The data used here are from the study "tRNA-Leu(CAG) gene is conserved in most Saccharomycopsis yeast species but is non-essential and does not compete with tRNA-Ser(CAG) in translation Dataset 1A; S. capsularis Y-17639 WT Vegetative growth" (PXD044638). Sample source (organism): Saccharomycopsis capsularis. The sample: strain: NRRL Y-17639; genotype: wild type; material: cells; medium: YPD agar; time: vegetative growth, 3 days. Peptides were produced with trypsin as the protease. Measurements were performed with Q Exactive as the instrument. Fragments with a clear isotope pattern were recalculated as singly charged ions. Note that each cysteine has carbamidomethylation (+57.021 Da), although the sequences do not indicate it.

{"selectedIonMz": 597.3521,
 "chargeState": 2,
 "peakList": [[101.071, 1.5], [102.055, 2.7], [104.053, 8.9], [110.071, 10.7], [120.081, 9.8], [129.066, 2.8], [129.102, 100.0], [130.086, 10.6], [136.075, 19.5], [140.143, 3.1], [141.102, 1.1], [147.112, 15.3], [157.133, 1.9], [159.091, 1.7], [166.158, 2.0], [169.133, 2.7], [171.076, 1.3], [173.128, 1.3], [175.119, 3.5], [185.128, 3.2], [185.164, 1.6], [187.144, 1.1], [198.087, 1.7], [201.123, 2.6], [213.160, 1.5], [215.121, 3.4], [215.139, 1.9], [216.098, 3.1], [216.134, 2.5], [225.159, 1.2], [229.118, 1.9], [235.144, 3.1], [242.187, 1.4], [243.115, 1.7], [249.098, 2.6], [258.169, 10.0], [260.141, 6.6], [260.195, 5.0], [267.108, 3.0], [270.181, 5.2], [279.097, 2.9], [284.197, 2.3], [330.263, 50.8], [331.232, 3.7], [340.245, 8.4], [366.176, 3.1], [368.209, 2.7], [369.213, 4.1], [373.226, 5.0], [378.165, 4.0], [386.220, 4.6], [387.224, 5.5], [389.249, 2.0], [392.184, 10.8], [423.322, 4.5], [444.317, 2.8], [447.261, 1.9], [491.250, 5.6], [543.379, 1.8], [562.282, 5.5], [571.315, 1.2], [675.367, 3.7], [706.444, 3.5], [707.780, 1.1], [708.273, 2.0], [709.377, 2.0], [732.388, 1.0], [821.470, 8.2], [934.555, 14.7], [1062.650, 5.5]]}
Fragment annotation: 147.112 y1, 260.195 y2, 331.232 y3, 444.317 y4, 543.379 y5, 706.444 y6, 821.470 y7, 934.555 y8, 1062.650 y9, 260.141 b2, 373.226 b3, 129.102 y1-H2O, 130.086 y1-NH3, 242.187 y2-H2O, 243.115 b2-NH3, 284.197 VLA internal, 378.165 DYV internal, 491.250 LDYV internal, 104.053 immonium M, 136.075 immonium Y
Sequences that fit:
#1 MKLDYVLALK 99%
Modifications: none; Formula: C56H96N12O14S; Share of listed intensity explained: 51%; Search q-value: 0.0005; Protein match: RP21 (DASC09_045360, A0AAV5QR40); Measured neutral mass: 1192.690 Da; Order not shown by the fragments: none